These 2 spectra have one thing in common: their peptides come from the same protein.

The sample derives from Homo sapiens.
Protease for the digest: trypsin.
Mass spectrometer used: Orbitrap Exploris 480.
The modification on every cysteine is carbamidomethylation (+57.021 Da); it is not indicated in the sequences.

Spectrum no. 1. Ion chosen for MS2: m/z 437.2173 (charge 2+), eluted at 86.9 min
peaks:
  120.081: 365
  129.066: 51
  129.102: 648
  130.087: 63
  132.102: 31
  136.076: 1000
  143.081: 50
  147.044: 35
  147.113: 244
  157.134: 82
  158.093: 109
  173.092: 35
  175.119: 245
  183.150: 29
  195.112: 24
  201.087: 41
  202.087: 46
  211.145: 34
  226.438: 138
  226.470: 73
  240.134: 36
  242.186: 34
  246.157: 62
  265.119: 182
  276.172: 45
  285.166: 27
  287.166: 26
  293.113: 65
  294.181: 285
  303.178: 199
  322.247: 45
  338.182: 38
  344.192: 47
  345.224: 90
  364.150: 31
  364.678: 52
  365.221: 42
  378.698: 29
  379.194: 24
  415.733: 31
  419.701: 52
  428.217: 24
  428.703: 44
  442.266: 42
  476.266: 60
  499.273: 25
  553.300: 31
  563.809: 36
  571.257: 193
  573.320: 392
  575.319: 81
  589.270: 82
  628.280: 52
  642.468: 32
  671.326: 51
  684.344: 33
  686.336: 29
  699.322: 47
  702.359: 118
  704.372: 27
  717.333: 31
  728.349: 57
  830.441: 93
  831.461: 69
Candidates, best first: {"GARGNDGAR": 0.98}
Fragment ions: 129.066 b2 | 158.093 y1-NH3 | 175.119 y1 | 246.157 y2 | 285.166 b3 | 303.178 y3 | 364.678 y7-NH3(2+) | 428.217 p-H2O(2+) | 428.703 p-NH3(2+) | 571.257 b6 | 589.270 y6 | 628.280 b7 | 671.326 a8 | 699.322 b8 | 728.349 y7-NH3

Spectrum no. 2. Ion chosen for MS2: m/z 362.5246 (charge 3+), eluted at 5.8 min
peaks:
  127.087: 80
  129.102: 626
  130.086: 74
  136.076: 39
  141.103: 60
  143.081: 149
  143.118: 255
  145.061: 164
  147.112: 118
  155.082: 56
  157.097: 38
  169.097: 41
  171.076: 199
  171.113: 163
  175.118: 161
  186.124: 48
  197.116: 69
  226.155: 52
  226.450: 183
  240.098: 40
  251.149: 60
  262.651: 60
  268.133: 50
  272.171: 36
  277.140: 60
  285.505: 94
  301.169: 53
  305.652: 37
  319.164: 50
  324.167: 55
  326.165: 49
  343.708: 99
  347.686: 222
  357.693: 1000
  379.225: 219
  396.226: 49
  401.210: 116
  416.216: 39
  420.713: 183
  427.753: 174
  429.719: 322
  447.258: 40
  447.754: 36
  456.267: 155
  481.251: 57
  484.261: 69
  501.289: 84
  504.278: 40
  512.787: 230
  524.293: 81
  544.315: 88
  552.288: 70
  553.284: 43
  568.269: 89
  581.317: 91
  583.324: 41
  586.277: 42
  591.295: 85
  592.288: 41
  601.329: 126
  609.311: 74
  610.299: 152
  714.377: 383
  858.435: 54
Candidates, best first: {"GGLGSP(+15.99)GPKGDK": 0.90}
Fragment ions: 129.102 y1-H2O | 130.086 y1-NH3 | 147.112 y1 | 301.169 y6(2+) | 319.164 y3 | 357.693 y7(2+) | 396.226 P(+15.99)GPK internal | 401.210 y8(2+) | 420.713 y9-H2O(2+) | 429.719 y9(2+) | 447.258 y4 | 544.315 y5 | 583.324 y6-H2O | 601.329 y6 | 714.377 y7 | 858.435 y9

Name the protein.
Collagen alpha-1(III) chain (COL3A1, P02461).

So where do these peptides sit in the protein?
GARGNDGAR (318-326), GGLGSPGPKGDK (732-743).

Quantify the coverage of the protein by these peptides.
21 out of 1466 residues (1%).